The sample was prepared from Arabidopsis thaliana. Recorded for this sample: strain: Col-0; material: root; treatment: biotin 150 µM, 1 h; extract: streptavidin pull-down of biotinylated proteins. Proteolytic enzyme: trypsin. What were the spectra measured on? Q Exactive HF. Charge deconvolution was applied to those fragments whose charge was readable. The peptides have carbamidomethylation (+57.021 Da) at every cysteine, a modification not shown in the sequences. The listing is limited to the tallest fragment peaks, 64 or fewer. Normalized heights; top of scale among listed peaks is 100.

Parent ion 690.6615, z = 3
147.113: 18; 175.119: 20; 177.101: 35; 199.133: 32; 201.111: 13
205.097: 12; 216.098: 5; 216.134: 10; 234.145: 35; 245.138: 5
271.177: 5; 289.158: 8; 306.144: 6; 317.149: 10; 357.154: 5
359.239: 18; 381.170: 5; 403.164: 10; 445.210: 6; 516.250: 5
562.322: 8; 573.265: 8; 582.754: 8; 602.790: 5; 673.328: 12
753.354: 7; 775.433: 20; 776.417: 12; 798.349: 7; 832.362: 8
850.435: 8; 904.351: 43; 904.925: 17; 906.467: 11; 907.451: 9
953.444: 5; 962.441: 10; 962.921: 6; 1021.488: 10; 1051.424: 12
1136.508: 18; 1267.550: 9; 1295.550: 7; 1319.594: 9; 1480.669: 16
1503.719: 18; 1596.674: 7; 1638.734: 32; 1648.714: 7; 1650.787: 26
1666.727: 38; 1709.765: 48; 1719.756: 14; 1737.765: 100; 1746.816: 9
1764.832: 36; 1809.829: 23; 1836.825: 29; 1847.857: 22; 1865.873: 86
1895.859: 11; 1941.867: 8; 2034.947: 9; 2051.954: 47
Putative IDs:
1) GFTNFALDFLMGGVSAAVSK with a calcium ion in place of two protons (+37.947 Da); the site is not settled | 90%
Neutral mass: 2068.963 Da
Marked peaks: y1 at 147.11; a2 at 177.10; b2 at 205.10; internal TN at 216.10; y2-H2O at 216.13; y2 at 234.15; b3 at 306.14; b4-NH3 at 403.16; y6 at 562.32; y9 at 775.43; b8 at 904.35; y10 at 906.47; b9 at 1051.42; a11 at 1267.55; b11 at 1295.55; y13 at 1319.59; y15 at 1503.72; a16 at 1638.73; b16-H2O at 1648.71; y16 at 1650.79; b16 at 1666.73; a17 at 1709.77; b17-H2O at 1719.76; b17 at 1737.77; y17-H2O at 1746.82; y17 at 1764.83; b18 at 1836.83; y18-H2O at 1847.86; y18 at 1865.87